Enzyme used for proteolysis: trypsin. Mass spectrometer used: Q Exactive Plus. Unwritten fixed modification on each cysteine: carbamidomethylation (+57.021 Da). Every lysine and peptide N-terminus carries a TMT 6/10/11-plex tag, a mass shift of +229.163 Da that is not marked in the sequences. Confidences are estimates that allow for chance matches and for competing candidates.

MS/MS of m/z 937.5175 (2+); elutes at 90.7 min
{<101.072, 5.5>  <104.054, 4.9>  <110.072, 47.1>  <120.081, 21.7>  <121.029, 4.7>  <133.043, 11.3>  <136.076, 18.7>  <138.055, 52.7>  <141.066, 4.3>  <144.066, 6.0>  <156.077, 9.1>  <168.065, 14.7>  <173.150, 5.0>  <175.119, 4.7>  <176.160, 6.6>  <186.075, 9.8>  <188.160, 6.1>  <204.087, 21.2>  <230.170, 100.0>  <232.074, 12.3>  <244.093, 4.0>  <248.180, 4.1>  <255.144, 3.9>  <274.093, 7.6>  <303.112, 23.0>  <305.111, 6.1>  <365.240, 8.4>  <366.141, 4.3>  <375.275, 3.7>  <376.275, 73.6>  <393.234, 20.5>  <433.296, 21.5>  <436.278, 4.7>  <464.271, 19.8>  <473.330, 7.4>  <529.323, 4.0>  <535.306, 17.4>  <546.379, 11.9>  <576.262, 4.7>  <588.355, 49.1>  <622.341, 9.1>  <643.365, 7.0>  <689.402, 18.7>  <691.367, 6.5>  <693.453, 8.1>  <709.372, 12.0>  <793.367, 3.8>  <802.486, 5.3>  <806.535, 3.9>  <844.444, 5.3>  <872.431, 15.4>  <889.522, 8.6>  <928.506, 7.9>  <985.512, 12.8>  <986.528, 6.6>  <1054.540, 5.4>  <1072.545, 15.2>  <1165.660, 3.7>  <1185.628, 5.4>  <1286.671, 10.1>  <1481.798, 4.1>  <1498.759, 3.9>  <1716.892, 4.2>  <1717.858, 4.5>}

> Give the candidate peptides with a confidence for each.
YAASSYLSLTPDK
Match probability: 99%
Could also be: none found

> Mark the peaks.
230.170: whole tag, 376.275: y1, 588.355: y3, 393.234: b1, 464.271: b2, 136.076: imm. Y, 689.402: y4, 535.306: b3, 872.431: b6, 1072.545: b8, 985.512: b7, 709.372: b5, 1286.671: b10, 622.341: b4, 889.522: y6, 365.240: a1, 928.506: precursor-H2O^2+, 691.367: b5-H2O, 1054.540: b8-H2O, 1185.628: b9, 844.444: a6, 802.486: y5, 436.278: a2, 1481.798: y12, 1498.759: b12, 1165.660: y8

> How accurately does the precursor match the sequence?
Expected m/z 937.5192; deviation -1.8 ppm.

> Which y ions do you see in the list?
y1, y3, y4, y5, y6, y8 and y12.